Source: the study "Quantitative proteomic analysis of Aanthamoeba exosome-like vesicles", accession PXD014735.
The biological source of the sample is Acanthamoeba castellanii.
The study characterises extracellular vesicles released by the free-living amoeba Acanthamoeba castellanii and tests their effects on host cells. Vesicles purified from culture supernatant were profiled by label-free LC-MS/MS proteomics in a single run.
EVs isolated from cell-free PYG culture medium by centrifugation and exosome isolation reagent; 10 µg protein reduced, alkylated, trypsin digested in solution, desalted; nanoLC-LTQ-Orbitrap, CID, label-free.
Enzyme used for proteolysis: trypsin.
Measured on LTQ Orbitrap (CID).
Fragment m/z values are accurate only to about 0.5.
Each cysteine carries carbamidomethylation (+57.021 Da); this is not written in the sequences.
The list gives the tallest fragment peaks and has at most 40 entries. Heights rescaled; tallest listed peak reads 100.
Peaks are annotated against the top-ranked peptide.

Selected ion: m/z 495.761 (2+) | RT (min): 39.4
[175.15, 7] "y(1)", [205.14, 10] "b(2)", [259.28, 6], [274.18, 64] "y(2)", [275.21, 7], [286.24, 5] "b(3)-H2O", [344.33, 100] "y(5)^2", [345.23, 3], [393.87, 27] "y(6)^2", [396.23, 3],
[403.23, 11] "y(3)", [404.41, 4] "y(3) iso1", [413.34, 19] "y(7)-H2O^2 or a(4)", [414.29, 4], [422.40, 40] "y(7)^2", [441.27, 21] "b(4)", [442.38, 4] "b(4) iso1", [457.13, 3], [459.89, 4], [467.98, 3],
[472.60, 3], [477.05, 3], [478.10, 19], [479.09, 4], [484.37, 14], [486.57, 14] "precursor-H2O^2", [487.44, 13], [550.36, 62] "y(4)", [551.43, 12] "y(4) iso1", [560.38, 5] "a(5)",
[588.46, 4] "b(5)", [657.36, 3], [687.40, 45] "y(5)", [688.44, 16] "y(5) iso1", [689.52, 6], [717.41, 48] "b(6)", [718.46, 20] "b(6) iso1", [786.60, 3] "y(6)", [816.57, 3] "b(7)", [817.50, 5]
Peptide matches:
* FGVHFEVR, 99%
Share of listed intensity explained: 84%
Cleavages seen: 7 of 7
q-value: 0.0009
Protein match: Eukaryotic porin protein (ACA1_105930, L8GMR7)
Position in protein: 311-318
Species: Acanthamoeba castellanii
Neutral mass: 989.507 Da